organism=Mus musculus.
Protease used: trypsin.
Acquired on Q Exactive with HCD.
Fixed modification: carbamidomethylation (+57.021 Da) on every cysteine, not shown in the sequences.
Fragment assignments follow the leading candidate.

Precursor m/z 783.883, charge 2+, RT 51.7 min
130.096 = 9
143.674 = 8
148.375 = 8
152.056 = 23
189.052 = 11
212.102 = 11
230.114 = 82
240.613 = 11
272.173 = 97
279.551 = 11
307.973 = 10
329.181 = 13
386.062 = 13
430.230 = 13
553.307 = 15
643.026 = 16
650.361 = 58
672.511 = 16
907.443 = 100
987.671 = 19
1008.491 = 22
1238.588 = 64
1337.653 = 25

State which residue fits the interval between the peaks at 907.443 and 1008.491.
The spacing comes out at 101.048. That corresponds to threonine (T), residue mass 101.048.

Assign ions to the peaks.
y2	272.173
y5	553.307
y6	650.361
y8	907.443
y9	1008.491
y11	1238.588
y12	1337.653
b2	230.114
b3	329.181
b4	430.230
b2-H2O	212.102

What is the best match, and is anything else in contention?
  TQVTETPCPPPSPR (prob. 99%)

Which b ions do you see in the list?
b2, b3 and b4.

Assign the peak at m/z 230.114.
m/z 230.114 is due to b2, that is, the first 2 residues (TQ), charge 1+.

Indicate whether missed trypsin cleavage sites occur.
No site was missed.

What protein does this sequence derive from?
Kelch domain-containing protein 4 (Klhdc4, Q921I2), residues 51 to 64.